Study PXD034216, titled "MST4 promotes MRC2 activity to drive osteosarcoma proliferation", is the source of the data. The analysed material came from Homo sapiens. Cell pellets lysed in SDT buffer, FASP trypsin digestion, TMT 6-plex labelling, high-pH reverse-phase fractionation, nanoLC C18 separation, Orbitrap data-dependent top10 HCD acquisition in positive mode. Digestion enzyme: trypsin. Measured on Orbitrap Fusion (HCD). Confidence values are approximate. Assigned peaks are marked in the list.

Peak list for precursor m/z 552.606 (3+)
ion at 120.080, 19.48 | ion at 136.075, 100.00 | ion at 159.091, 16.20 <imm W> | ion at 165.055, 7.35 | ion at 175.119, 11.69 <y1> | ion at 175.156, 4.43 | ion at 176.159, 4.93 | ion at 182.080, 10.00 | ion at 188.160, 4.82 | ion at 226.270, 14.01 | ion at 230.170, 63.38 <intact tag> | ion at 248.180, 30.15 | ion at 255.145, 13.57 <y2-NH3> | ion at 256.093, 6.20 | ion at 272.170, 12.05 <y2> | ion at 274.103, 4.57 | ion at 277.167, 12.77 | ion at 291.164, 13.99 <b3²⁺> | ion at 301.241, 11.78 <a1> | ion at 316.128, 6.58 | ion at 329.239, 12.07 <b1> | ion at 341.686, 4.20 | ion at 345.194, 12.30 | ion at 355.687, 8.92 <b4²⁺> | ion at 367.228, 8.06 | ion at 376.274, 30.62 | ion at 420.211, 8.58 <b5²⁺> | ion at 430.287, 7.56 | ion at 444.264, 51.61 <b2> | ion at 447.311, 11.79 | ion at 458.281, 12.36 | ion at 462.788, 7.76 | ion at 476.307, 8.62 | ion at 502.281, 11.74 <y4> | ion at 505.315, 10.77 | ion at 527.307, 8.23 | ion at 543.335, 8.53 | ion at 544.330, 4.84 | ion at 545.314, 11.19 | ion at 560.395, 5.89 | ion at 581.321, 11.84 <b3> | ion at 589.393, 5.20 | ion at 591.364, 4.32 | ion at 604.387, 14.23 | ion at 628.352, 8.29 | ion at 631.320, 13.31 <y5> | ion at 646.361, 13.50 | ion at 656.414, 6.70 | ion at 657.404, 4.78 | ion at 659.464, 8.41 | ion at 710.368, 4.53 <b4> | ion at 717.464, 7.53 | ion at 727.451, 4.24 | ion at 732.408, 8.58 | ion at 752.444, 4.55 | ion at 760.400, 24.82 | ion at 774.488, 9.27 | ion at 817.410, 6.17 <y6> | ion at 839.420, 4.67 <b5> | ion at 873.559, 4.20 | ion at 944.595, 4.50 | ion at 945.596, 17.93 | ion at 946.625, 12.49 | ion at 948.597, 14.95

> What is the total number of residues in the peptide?
Residue count: 11.

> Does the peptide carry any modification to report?
Yes; a TMT 6/10/11-plex tag on the N-terminus.

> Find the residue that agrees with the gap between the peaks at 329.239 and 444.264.
A residue mass of 115.027, that of aspartate (D), matches the observed gap of 115.025.

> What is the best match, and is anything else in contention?
* [+229.1629]-VDHEEWEMVPR [99%]

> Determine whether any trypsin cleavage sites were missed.
Zero missed sites.

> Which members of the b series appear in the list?
b1, b2, b3, b4 and b5.

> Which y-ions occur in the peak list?
y1, y2, y4, y5 and y6.

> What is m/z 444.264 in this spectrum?
Identity of m/z 444.264: b2 - the first 2 residues (VD), charge 1+.